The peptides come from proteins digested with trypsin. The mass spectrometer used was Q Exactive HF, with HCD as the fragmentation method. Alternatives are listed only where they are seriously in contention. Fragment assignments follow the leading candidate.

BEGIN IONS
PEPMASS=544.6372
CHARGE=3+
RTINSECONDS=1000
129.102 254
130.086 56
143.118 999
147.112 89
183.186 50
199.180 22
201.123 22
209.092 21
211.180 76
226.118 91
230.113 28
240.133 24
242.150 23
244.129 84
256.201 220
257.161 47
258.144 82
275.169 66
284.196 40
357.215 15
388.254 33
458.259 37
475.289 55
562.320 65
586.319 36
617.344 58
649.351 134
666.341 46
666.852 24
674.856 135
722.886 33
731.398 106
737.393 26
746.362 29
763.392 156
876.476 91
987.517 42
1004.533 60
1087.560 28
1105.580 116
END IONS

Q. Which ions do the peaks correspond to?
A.
129.102  y1-H2O
130.086  y1-NH3
143.118  a1
147.112  y1
201.123  internal SL
230.113  internal TQ
242.150  internal QL
244.129  internal DK
256.201  a2
257.161  y2-H2O
258.144  y2-NH3
275.169  y2
284.196  b2
388.254  y3
458.259  y4-NH3
475.289  y4
562.320  y5
617.344  y11++
649.351  y6
666.341  y12-NH3++
674.856  y12++
722.886  y13-NH3++
731.398  y13++
746.362  y7-NH3
763.392  y7
876.476  y8
987.517  y9-NH3
1004.533  y9
1087.560  y10-H2O
1105.580  y10

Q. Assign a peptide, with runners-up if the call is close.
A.
- [Carbamidomethyl]-IIDKTQLNSSSLQK | high, 85%